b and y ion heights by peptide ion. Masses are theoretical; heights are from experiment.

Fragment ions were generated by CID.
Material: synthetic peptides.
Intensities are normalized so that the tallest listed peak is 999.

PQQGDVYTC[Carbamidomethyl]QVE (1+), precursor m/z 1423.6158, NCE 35
526.2256 240 b5
535.2181 60 y4
625.2940 200 b6
636.2657 30 y5
788.3574 210 b7
799.3291 90 y6
889.4050 140 b8
898.3975 70 y7
1049.4357 200 b9
1177.4943 559 b10
1198.5045 190 y10
1276.5626 999 b11
1326.5631 40 y11

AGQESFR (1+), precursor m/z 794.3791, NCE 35
257.1244 50 b3
322.1874 80 y2
386.1670 80 b4
409.2194 999 y3
473.1991 70 b5
538.2620 110 y4
620.2675 70 b6
666.3206 110 y5
723.3420 90 y6

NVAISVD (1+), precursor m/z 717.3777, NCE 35
214.1186 98 b2
233.1132 16 y2
285.1557 328 b3
398.2398 573 b4
433.2293 164 y4
485.2718 344 b5
504.2664 213 y5
584.3402 999 b6

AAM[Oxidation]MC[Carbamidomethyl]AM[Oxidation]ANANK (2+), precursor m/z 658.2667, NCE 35
261.1557 170 y2
290.1169 140 b3
332.1928 200 y3
421.1574 50 b4
446.2358 430 y4
448.1917 10 y8++
513.7119 30 y9++
517.2729 609 y5
581.1880 190 b5
587.2296 999 y10++
622.7482 220 y11++
664.3083 80 y6
735.3454 440 y7
799.2606 420 b7
870.2977 370 b8
895.3760 370 y8
984.3406 210 b9
1026.4165 579 y9
1055.3777 280 b10
1169.4207 150 b11
1173.4519 30 y10

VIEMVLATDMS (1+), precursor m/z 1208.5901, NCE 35
473.2428 30 b4
572.3112 130 b5
637.2861 60 y6
685.3953 220 b6
756.4324 380 b7
857.4801 240 b8
867.3951 20 y8
972.5070 769 b9
996.4376 20 y9
1103.5475 999 b10

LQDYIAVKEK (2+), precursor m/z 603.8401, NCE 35
242.1499 220 b2
276.1554 60 y2
357.1768 230 b3
404.2504 190 y3
425.7553 20 y7++
483.2687 60 y8++
503.3188 210 y4
520.2402 80 b4
530.7873 20 b9++
547.2980 170 y9++
574.3559 420 y5
633.3243 50 b5
687.4399 280 y6
704.3614 40 b6
803.4298 70 b7
850.5033 330 y7
931.5247 20 b8
965.5302 999 y8
1060.5674 80 b9
1093.5887 20 y9

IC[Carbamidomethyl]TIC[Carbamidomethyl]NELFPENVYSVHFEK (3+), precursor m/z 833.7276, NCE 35
274.1220 40 b2
375.1697 30 b3
423.2238 30 y3
455.2269 10 y7++
488.2537 20 b4
504.7611 10 y8++
560.2827 60 y4
561.7825 20 y9++
659.3511 20 y5
674.8303 529 y11++
746.3832 80 y6
748.3644 220 y12++
762.3273 10 b6
804.9065 110 y13++
869.4278 40 y14++
891.3699 40 b7
909.4465 150 y7
926.4492 110 y15++
1004.4540 60 b8
1006.4645 410 y16++
1008.5149 40 y8
1038.9795 30 b17++
1063.0066 250 y17++
1113.5304 999 y18++
1122.5579 40 y9
1151.5223 90 b9
1193.5458 80 y19++
1251.6005 10 y10
1348.6532 170 y11
1495.7216 20 y12

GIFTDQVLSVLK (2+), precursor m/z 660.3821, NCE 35
260.1969 60 y2
318.1812 40 b3
359.2653 60 y3
419.2289 50 b4
446.2973 539 y4
501.7951 20 y9++
534.2559 40 b5
559.3813 170 y5
575.3293 999 y10++
631.8714 480 y11++
761.3828 100 b7
786.5084 110 y7
874.4669 320 b8
901.5353 190 y8
961.4989 50 b9
1002.5830 290 y9
1060.5674 60 b10
1149.6514 130 y10
1173.6514 120 b11

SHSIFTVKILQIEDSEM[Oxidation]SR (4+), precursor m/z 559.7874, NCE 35
175.1190 20 y1
213.1108 90 b4++
225.0982 30 b2
262.1510 80 y2
269.6181 20 y4++
312.1302 10 b3
313.1341 70 y5++
370.6476 120 y6++
376.2255 30 b10+++
386.7030 20 b7++
409.1864 160 y3
418.9117 190 b11+++
425.2143 20 b4
435.1689 90 y7++
450.7505 30 b8++
456.6064 190 b12+++
488.9169 40 y12+++
491.7109 90 y8++
499.6206 769 b13+++
507.2926 30 b9++
521.9398 30 y13+++
538.2290 250 y4
563.8346 60 b10++
566.9736 50 b15+++
572.2827 40 b5
604.6451 20 y15+++
609.9877 60 b16+++
625.2610 140 y5
627.8639 999 b11++
658.9996 110 b17+++
668.8243 10 y11++
671.3505 10 y17+++
673.3304 50 b6
684.4059 829 b12++
732.8718 140 y12++
740.2880 589 y6
748.9272 360 b13++
772.3988 110 b7
782.4060 30 y13++
806.4407 170 b14++
832.9298 20 y14++
849.9567 30 b15++
869.3306 100 y7
900.4938 10 b8
906.4641 20 y15++
914.4780 20 b16++
982.4146 20 y8
1006.5221 20 y17++

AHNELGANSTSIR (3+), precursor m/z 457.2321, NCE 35
288.2030 133 y2
339.1825 400 y6++
347.1694 466 b7++
375.2350 533 y3
403.2118 133 y8++
404.1908 466 b8++
447.7068 999 b9++
452.1888 200 b4
476.2827 599 y4
498.2307 266 b10++
541.7467 133 b11++
563.3148 400 y5
565.2729 266 b5
598.2888 133 b12++
622.2944 266 b6
677.3577 200 y6
693.3315 466 b7
807.3744 133 b8